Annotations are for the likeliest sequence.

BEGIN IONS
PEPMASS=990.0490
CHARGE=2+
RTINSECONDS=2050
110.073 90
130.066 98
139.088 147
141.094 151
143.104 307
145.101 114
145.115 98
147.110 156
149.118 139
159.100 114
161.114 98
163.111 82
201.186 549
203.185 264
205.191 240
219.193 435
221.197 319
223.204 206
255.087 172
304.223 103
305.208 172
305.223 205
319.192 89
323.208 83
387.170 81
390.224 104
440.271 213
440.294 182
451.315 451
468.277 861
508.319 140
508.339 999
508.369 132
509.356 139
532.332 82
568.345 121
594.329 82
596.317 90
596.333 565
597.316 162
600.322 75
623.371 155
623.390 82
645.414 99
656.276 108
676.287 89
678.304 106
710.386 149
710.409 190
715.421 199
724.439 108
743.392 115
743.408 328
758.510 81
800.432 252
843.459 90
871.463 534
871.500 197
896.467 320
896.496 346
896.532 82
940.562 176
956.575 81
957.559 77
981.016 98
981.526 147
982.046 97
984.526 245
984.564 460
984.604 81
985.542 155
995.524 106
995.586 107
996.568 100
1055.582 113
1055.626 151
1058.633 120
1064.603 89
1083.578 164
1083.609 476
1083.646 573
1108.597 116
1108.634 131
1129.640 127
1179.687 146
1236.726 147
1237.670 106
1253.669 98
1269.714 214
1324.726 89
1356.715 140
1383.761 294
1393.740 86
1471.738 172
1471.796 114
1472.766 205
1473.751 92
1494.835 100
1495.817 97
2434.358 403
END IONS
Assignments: 451.315 -> y1; 508.339 -> y2; 623.371 -> y3; 710.409 -> y4; 896.467 -> y5; 1108.634 -> y7; 1179.687 -> y8; 1383.761 -> y10; 468.277 -> b1; 596.333 -> b2; 743.408 -> b3; 800.432 -> b4; 871.463 -> b5; 984.564 -> b6; 1083.609 -> b7; 1269.714 -> b8; 1356.715 -> b9; 1471.738 -> b10; 568.345 -> a2; 715.421 -> a3; 1055.626 -> a7; 981.526 -> parent-NH3^2
Putative peptide: [iTRAQ8plex]-YQFGALVWSDGK[iTRAQ8plex]
Estimated confidence: firm, 99%
Modifications: an iTRAQ 8-plex tag on the N-terminus and an iTRAQ 8-plex tag on K12; Calculated monoisotopic mass: 1978.0774 Da; Precursor mass error: +3.1 ppm; Matched intensity: 38%; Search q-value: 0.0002; Taxon: Arachis hypogaea; Observed mass: 1978.083 Da; Residues the ladder does not order: none

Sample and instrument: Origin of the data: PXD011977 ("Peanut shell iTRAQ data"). Species: Arachis hypogaea. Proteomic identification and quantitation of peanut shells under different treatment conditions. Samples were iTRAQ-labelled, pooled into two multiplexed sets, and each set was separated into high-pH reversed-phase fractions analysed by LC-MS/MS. The sample: run type: fraction series; material: shell; extract: high-pH reversed-phase peptide fraction; itraq channels: mixed treatment conditions. The enzyme used for digestion was trypsin. The mass spectrometer was TripleTOF 5600.